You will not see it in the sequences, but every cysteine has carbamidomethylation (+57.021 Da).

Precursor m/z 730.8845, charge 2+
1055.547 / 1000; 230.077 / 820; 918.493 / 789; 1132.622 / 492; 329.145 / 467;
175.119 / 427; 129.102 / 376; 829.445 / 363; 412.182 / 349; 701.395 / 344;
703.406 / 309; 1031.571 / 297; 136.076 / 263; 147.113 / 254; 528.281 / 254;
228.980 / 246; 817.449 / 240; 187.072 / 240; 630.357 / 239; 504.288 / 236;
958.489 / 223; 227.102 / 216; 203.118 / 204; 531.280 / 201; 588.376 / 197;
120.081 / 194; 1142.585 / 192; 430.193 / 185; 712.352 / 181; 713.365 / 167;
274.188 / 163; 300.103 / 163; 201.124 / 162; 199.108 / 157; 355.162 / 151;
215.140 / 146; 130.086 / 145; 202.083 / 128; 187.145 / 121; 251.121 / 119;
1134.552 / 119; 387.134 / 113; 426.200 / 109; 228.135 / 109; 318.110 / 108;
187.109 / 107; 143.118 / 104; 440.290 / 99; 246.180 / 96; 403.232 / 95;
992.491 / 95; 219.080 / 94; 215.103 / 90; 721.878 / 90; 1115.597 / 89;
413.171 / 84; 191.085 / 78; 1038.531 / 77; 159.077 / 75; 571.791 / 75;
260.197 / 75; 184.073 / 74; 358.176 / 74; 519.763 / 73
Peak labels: 147.113: y1 +K | 246.180: y2 +V | 588.376: y6 | 703.406: y7 +D | 817.449: y8 +N | 918.493: y9 +T | 1031.571: y10 +I | 1132.622: y11 +T | 230.077: b2 +ND | 329.145: b3 +V | 430.193: b4 +T | 129.102: y1-H2O | 130.086: y1-NH3 | 1115.597: y11-NH3 | 412.182: b4-H2O | 413.171: b4-NH3 | 202.083: a2 | 721.878: precursor-H2O²⁺
Interpretation: NDVTITNDGATIVK
Certainty: near certain, 99%
Modified residues: none
Elemental formula: C61H105N17O24
Calculated mass: 1459.7518 Da
Precursor mass error: +1.8 ppm
Matched intensity: 40%
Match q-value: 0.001
Observed mass: 1459.754 Da
Order not fixed by the main ion series: N1-D2, G9-I12

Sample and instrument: Digestion protease: trypsin. These are HCD spectra acquired on Orbitrap Exploris 480.